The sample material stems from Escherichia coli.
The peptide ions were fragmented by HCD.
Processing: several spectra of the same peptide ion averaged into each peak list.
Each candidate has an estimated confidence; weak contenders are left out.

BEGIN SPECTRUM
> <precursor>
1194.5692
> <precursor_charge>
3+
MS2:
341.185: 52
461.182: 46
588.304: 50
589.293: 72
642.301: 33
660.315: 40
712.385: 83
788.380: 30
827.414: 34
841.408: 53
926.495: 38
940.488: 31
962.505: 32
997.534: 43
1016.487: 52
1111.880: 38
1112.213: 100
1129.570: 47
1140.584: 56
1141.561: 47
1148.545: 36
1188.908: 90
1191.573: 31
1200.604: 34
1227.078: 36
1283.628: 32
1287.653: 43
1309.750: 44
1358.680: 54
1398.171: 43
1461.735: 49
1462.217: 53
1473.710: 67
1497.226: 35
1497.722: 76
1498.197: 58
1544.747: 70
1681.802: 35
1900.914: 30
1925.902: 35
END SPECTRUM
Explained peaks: 712.385: y5, 827.414: y6 +D, 940.488: y7 +L, 1140.584: y9 +AE, 1287.653: y10 +F, 1358.680: y11 +A, 1473.710: y12 +D, 1544.747: y13 +A, 1681.802: y14 +H, 841.408: y14++, 1191.573: y21++, 1227.078: y22++ +A, 1283.628: y23++ +L, 1461.735: y26++ +QEV, 1497.226: y27++ +A, 1111.880: y30+++ +PDK, 461.182: b4, 660.315: b6 +KA, 788.380: b7 +Q, 1016.487: b9 +EV, 1129.570: b10 +L, 1200.604: b11 +A, 1900.914: b18, 642.301: b6-H2O, 1188.908: p-NH3+++, 341.185: PDK internal, 1112.213: y30+++ 13C, 1462.217: y26++ 13C, 1497.722: y27++ 13C
ID: Q[Gln->pyro-Glu]HPDKAQEVLATANEVADHADAFAELDYNIFR
Confidence in the match: 0.99
PTMs: cyclisation to pyroglutamate on Q1
Formula: C158H233N43O53
Intensity explained: 74%